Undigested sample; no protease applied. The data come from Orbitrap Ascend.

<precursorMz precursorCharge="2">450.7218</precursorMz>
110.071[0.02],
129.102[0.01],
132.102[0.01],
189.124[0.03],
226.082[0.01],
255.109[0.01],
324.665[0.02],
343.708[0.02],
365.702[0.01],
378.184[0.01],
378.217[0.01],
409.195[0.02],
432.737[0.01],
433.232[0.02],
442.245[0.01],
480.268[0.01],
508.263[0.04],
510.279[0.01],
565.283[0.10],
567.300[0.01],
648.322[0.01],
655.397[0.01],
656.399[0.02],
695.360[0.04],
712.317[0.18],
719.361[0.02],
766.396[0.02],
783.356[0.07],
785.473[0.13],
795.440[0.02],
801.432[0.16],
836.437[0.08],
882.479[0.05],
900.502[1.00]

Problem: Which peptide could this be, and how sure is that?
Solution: DRHVGM[Oxidation]AV
Match confidence: confident

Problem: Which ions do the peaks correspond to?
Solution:
- y2, 189.124
- b3, 409.195
- b4, 508.263
- b5, 565.283
- b6, 712.317
- b7, 783.356
- b2-17, 255.109
- b6-64, 648.322
- b7-64, 719.361
- a4, 480.268
- imm H, 110.071

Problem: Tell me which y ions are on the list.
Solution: y2.